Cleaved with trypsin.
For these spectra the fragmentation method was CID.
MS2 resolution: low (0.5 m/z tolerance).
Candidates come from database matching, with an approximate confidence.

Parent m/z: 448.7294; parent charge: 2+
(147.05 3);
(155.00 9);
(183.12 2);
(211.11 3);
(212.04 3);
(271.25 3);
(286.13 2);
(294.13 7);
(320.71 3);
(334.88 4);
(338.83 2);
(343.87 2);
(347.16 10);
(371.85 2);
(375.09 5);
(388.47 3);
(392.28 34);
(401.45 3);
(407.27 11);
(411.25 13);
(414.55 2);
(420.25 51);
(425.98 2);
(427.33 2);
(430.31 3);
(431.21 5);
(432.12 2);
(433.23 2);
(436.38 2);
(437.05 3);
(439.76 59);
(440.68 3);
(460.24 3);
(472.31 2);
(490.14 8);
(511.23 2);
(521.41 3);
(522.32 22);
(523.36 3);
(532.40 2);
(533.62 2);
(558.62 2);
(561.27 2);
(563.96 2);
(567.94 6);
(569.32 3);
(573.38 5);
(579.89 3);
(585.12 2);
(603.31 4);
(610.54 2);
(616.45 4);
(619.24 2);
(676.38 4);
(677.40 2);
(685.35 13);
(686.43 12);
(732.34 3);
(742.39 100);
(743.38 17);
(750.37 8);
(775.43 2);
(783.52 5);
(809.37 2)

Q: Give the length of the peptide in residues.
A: Residues: 8.

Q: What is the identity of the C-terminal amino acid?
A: Lysine, i.e. K.

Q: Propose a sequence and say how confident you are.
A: {"GPGYDLFK": "very high"}

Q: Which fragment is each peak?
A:
y1 147.05
y2 294.13
y3 407.27
y4 522.32
y5 685.35
y6 742.39
y7^2 420.25
b2 155.00
b3 212.04
b4 375.09
b5 490.14
b6 603.31
b7 750.37
y7-H2O^2 411.25
b7-H2O 732.34
a4 347.16
parent-H2O^2 439.76
y4 M+1 523.36
y6 M+1 743.38

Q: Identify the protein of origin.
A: 4-alpha-glucanotransferase (SAMN02745229_03853, A0A1M6F4T1, Butyrivibrio fibrisolvens), residues 334 to 341.